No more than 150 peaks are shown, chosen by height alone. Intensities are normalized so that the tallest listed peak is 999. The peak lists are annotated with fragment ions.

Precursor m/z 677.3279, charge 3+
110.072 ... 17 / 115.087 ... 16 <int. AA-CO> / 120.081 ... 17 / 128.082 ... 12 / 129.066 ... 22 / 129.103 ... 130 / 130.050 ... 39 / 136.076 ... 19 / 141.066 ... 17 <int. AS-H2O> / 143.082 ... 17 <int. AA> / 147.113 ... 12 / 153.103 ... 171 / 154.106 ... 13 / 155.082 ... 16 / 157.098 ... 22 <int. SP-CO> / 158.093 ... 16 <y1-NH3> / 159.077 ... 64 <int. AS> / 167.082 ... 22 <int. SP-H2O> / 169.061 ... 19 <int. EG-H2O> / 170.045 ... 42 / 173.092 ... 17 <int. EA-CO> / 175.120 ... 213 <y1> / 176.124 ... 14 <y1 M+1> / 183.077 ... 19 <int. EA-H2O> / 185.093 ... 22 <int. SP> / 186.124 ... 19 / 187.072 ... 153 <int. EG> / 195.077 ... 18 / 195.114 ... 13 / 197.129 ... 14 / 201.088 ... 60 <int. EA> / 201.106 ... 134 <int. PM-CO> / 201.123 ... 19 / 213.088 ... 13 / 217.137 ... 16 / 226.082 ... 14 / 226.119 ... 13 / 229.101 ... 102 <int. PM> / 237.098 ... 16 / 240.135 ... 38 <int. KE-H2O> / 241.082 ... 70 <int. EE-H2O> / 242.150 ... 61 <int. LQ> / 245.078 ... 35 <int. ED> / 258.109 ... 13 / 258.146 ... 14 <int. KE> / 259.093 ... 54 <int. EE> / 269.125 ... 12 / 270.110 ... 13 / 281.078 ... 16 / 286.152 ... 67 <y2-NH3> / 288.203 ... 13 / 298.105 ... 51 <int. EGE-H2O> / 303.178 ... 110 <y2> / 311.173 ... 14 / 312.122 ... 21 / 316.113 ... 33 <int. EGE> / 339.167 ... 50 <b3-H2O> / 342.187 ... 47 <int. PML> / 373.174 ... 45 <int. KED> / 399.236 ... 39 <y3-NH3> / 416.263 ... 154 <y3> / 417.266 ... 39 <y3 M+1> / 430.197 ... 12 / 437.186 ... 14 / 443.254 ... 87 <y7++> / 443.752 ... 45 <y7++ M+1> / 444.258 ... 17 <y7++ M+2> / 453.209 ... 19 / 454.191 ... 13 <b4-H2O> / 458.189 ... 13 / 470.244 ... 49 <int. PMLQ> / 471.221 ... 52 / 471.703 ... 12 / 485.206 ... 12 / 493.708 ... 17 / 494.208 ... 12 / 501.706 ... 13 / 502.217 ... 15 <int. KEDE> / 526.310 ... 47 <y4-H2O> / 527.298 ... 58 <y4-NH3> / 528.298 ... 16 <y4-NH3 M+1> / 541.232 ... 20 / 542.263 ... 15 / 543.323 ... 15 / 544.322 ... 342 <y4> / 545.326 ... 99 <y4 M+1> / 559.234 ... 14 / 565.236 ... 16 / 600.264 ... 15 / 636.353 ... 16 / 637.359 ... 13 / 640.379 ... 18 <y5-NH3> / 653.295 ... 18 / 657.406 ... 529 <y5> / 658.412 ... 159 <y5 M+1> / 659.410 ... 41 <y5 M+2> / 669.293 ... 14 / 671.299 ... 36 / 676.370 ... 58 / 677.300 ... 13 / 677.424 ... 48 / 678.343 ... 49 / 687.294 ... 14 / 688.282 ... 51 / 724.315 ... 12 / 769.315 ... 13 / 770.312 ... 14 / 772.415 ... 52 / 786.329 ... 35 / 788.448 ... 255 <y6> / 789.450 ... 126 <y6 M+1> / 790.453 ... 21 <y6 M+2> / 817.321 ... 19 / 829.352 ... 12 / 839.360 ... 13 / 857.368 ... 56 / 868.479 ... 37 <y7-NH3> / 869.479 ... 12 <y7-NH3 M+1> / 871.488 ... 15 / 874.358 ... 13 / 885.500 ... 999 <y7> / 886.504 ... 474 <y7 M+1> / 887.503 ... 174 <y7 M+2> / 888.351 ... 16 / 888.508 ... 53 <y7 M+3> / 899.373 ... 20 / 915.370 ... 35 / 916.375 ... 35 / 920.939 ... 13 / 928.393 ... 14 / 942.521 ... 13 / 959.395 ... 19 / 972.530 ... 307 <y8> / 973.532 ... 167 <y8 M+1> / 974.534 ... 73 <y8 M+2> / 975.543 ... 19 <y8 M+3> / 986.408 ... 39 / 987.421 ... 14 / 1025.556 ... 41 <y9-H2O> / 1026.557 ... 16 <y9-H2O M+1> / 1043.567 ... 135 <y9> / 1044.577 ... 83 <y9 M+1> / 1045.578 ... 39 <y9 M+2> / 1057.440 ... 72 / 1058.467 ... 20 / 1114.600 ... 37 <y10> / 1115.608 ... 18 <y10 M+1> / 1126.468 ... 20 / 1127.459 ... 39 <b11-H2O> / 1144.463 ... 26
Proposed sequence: [+42.0106]-GKEDEGEEAASPMLQIQR, probability 90%
PTMs: acetylation on the N-terminus
Calculated mass: 2028.9422 Da
Mass error: +9.7 ppm
Explained intensity: 77%
Organism: Homo sapiens

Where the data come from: The sample comes from Homo sapiens. Enzyme used for proteolysis: trypsin. How were the ions fragmented? By HCD.